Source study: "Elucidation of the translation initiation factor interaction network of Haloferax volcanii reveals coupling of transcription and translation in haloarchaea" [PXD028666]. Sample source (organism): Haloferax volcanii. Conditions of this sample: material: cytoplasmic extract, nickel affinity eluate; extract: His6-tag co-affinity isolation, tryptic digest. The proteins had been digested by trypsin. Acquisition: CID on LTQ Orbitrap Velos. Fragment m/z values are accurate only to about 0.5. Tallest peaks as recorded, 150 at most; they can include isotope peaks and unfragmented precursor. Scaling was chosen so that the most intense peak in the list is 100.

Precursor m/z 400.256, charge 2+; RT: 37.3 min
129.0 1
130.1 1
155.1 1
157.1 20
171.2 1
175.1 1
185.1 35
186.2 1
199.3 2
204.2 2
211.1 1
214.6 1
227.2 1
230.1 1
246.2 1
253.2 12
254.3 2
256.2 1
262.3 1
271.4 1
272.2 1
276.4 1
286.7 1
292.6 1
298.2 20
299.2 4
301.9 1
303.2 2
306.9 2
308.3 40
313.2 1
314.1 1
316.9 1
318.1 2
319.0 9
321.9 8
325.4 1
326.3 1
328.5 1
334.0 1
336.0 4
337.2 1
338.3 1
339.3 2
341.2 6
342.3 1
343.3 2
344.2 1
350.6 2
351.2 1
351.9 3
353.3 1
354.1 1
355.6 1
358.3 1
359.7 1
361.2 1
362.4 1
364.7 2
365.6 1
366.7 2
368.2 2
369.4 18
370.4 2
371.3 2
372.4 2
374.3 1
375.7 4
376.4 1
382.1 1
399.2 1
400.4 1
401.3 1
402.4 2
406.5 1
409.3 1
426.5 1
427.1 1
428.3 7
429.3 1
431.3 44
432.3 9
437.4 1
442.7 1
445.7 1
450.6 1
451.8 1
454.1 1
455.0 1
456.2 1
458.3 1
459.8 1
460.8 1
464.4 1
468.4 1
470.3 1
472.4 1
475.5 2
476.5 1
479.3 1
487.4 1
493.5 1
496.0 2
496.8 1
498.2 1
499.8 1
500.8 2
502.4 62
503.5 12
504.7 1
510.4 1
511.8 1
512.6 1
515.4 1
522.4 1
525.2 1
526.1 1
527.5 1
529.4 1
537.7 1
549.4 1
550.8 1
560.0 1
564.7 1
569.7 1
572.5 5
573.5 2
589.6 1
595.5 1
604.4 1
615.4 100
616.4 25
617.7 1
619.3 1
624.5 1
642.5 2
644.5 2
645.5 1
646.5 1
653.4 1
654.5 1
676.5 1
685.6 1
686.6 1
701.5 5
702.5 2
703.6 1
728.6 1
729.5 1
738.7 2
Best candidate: ALIAGQVK
Conf.: 95%
Modifications: none
Monoisotopic mass: 798.4963 Da
Intensity explained: 68%
Bond coverage: 3 of 7
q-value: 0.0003
Protein: Elongation factor 2 (fusA, A0A558GC71)
Position in protein: 612-619
Order taken from the database: A1-L2, G5-K8
Fragment assignments: y4 (431.3), y5 (502.4), y6 (615.4), y6^2 (308.3), b2 (185.1), b3 (298.2), b4 (369.4), a2 (157.1), a4 (341.2), b4+i (370.4), y4+i (432.3), y5+i (503.5), y6+i (616.4)